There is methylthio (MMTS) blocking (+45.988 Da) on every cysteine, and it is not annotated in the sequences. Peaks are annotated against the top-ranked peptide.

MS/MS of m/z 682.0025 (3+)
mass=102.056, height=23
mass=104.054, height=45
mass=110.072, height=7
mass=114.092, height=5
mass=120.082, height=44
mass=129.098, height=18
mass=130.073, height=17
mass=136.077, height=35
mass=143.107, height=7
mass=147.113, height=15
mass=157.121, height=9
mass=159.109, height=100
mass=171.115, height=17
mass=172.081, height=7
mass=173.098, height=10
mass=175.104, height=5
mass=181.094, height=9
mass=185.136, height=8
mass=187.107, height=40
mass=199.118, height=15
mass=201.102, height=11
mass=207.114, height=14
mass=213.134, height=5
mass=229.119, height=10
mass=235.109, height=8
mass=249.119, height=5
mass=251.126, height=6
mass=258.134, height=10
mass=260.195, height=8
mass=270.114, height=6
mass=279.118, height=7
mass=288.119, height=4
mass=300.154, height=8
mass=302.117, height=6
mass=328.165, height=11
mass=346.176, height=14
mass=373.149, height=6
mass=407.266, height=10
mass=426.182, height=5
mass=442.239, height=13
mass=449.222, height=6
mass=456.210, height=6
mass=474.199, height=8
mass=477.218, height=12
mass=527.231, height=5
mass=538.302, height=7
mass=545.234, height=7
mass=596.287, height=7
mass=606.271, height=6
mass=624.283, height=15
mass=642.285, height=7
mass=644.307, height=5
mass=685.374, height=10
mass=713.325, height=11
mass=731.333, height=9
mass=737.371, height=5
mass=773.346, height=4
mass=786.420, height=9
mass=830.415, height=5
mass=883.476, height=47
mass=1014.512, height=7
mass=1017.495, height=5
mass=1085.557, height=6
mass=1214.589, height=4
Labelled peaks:
147.113  y1 +K
260.195  y2 +I
407.266  y3 +F
538.302  y4 +M
685.374  y5 +F
786.420  y6 +T
883.476  y7 +P
442.239  y7++
1014.512  y8 +M
1085.557  y9 +A
1214.589  y10 +E
596.287  y15+++
187.107  b2 +SV
731.333  b7
830.415  b8 +V
456.210  b5-H2O
642.285  b6-H2O
713.325  b7-H2O
288.119  int. ATD
300.154  int. AVE
328.165  int. PTF-H2O
346.176  int. PTF
373.149  int. DWA
426.182  int. FMF
474.199  int. ATDW
477.218  int. MPTF
527.231  int. TFMF
624.283  int. PTFMF
737.371  int. PTFMFI
102.056  immonium E
104.054  immonium M
120.082  immonium F
Candidates, best first:
1. SVATDWAVEAMPTFMFIK (99%)
Mods: none | Elemental formula: C95H142N20O26S2 | Calculated mass: 2042.9846 Da | Error: +0.5 ppm | Matched intensity: 52% | Cleavages seen: 13 of 17 | Order not fixed by the main ion series: S1-V2, T4-A7

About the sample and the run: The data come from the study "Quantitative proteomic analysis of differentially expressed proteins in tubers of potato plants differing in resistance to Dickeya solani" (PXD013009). The sample was sourced from Solanum tuberosum. Conditions of this sample: material: tuber tissue. Proteolytic enzyme: trypsin. Data were collected on Q Exactive.